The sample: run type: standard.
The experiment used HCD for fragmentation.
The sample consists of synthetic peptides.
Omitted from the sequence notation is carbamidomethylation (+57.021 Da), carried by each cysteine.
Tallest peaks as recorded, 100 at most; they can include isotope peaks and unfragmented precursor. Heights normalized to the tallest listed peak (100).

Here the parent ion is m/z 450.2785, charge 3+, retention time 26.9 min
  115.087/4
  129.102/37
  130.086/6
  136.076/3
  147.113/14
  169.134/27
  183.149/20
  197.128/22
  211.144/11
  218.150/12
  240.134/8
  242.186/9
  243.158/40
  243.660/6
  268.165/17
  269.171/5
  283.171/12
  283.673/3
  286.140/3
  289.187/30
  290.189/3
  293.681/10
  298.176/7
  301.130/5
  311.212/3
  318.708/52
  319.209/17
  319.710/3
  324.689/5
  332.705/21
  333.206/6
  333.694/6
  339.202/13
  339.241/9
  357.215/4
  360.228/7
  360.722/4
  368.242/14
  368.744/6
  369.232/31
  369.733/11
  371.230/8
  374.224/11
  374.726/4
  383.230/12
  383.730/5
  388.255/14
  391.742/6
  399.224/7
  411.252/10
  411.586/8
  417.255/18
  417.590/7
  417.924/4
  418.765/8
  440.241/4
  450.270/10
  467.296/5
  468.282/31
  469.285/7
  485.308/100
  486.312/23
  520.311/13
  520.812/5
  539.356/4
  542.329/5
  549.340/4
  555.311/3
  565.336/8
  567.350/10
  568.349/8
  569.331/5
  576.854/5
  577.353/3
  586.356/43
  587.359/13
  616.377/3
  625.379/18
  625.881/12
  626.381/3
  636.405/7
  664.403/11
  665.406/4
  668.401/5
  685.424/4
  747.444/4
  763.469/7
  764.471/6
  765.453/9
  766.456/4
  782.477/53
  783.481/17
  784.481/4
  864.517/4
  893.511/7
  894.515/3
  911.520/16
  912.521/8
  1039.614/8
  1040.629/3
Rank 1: VPLKEPVTPVAAK (confidence 99%)
Theoretical neutral mass: 1347.8126 Da
Share of listed intensity explained: 73%
Measured neutral mass: 1347.814 Da
Residues whose order the peaks leave open: none
Fragment assignments: 129.10 (y_1-H2O), 130.09 (y_1-NH3), 147.11 (y_1), 169.13 (a_2), 197.13 (b_2), 211.14 (b_4-NH3++), 218.15 (y_2), 242.19 (internal LK), 243.16 (y_5++), 243.66 (y_5++ iso1), 268.17 (internal PVA), 269.17 (internal PVA iso1), 289.19 (y_3), 290.19 (y_3 iso1), 293.68 (y_6++), 298.18 (internal PVT), 332.71 (b_6++), 333.21 (b_6++ iso1), 339.20 (internal PVAA), 339.24 (internal PLK), 371.23 (y_4-NH3), 383.23 (y_8-NH3++), 383.73 (y_8-NH3++ iso1), 388.26 (y_4), 391.74 (y_8++), 417.26 (y_12+++), 417.59 (y_12+++ iso1), 417.92 (y_12+++ iso2), 468.28 (y_5-NH3), 469.29 (y_5-NH3 iso1), 485.31 (y_5), 486.31 (y_5 iso1), 520.31 (y_10++), 520.81 (y_10++ iso1), 539.36 (a_5), 549.34 (b_5-H2O), 565.34 (internal PLKEP), 567.35 (b_5), 569.33 (y_6-NH3), 576.85 (y_11++), 577.35 (y_11++ iso1), 586.36 (y_6), 587.36 (y_6 iso1), 616.38 (y_12-H2O++), 625.38 (y_12++), 625.88 (y_12++ iso1), 626.38 (y_12++ iso2), 636.41 (a_6), 664.40 (b_6), 665.41 (b_6 iso1), 668.40 (y_7-NH3), 685.42 (y_7), 763.47 (b_7), 764.47 (b_7 iso1), 765.45 (y_8-NH3), 766.46 (y_8-NH3 iso1), 782.48 (y_8), 783.48 (y_8 iso1), 784.48 (y_8 iso2), 864.52 (b_8), 893.51 (y_9-H2O), 894.52 (y_9-H2O iso1), 911.52 (y_9), 912.52 (y_9 iso1), 1039.61 (y_10)